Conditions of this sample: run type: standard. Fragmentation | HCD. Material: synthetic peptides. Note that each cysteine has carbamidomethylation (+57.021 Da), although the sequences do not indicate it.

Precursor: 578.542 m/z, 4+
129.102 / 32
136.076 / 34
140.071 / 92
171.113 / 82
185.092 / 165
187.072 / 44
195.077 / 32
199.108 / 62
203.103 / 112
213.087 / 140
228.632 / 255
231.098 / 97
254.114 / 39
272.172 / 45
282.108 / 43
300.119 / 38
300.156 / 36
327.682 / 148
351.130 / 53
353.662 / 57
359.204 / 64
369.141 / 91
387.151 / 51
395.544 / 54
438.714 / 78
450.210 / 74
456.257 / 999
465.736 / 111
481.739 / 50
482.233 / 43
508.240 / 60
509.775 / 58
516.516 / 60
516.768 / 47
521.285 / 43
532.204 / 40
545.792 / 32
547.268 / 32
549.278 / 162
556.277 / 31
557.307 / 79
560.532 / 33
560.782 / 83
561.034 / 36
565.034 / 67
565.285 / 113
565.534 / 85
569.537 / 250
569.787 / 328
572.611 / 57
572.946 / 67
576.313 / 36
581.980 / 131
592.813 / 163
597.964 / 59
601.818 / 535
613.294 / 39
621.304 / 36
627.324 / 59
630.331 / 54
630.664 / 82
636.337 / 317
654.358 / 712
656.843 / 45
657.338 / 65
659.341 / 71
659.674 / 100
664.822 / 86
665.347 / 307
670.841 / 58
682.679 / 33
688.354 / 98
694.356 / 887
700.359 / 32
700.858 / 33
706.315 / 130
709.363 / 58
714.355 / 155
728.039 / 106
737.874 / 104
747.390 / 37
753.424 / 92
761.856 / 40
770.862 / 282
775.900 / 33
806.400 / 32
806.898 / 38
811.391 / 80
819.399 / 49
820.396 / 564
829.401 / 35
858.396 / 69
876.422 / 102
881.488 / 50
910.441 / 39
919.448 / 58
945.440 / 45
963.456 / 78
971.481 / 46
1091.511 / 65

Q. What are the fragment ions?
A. 272.172 = y2, 359.204 = y3, 456.257 = y4, 228.632 = y4^2+, 557.307 = y5, 654.358 = y6, 327.682 = y6^2+, 753.424 = y7, 881.488 = y8, 509.775 = y9^2+, 601.818 = y11^2+, 709.363 = y13^2+, 737.874 = y14^2+, 581.980 = y16^3+, 636.337 = y17^3+, 665.347 = y18^3+, 694.356 = y19^3+, 728.039 = y20^3+, 231.098 = b2, 829.401 = b15^2+, 592.813 = y11-H2O^2+, 656.843 = y12-H2O^2+, 657.338 = y12-NH3^2+, 700.359 = y13-H2O^2+, 213.087 = b2-H2O, 300.119 = b3-H2O, 387.151 = b4-H2O, 706.315 = b6-H2O, 353.662 = b6-H2O^2+, 819.399 = b7-H2O, 876.422 = b8-H2O, 438.714 = b8-H2O^2+, 963.456 = b9-H2O, 482.233 = b9-H2O^2+, 1091.511 = b10-H2O, 770.862 = b14-H2O^2+, 919.448 = b17-H2O^2+, 203.103 = a2, 171.113 = internal-LG, 185.092 = internal-PS, 199.108 = internal-PT, 450.210 = internal-QPSH, 549.278 = internal-PSHQV, 136.076 = immonium Y, 700.858 = y13-H2O^2+ isotope

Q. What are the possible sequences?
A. ETSSYRLGSQPSHQVPTPSPR - 0.99